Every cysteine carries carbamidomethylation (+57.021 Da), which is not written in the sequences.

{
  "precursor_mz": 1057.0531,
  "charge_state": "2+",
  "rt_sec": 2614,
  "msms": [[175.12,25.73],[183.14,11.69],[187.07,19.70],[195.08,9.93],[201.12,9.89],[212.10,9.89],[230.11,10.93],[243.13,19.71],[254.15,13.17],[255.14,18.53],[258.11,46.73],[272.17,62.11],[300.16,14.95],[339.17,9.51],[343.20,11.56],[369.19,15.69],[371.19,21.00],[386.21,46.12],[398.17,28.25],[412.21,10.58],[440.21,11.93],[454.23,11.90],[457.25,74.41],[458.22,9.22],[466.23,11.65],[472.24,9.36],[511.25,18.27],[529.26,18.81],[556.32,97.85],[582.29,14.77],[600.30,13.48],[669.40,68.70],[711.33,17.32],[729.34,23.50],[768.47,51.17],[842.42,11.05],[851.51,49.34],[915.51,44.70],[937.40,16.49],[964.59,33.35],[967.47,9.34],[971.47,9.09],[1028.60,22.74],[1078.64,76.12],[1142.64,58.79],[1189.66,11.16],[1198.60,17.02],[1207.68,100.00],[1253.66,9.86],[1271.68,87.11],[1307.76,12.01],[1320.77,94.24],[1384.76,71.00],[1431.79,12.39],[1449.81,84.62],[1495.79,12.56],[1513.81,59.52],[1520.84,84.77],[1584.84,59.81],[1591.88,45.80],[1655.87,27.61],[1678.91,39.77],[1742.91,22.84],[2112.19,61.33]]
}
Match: AGELSAAELENLM[Oxidation]VIVANPR [almost certain]
PTMs: oxidation on M13; Calculated mass: 2112.0885 Da; Precursor mass error: +1.5 ppm; Explained intensity: 89%; Bond coverage: 17 of 19; Precursor neutral mass: 2112.092 Da
Annotation: y1+ (175.12); int GE (187.07); int LS (201.12); int NP (212.10); a3+ (230.11); int EL (243.13); y2-NH3+ (255.14); b3+ (258.11); y2+ (272.17); int GEL (300.16); a4+ (343.20); y3-NH3+ (369.19); b4+ (371.19); y3+ (386.21); b5-H2O+ (440.21); y4+ (457.25); b5+ (458.22); b6-H2O+ (511.25); b6+ (529.26); y5+ (556.32); b7-H2O+ (582.29); b7+ (600.30); y6+ (669.40); b8-H2O+ (711.33); b8+ (729.34); y7+ (768.47); b9+ (842.42); y8-CH4SO+ (851.51); y8+ (915.51); y9-CH4SO+ (964.59); b10+ (971.47); y9+ (1028.60); y10-CH4SO+ (1078.64); y10+ (1142.64); b12+ (1198.60); y11-CH4SO+ (1207.68); y11-H2O+ (1253.66); y11+ (1271.68); y12-CH4SO+ (1320.77); y12+ (1384.76); y13-CH4SO+ (1449.81); y13-H2O+ (1495.79); y13+ (1513.81); y14-CH4SO+ (1520.84); y14+ (1584.84); y15-CH4SO+ (1591.88); y15+ (1655.87); y16-CH4SO+ (1678.91); y16+ (1742.91)

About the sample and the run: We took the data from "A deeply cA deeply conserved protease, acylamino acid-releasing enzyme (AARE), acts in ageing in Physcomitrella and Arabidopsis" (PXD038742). Conditions of this sample: organism: Physcomitrella patens. Proteins were subjected to digestion with trypsin. What were the spectra measured on? Q Exactive.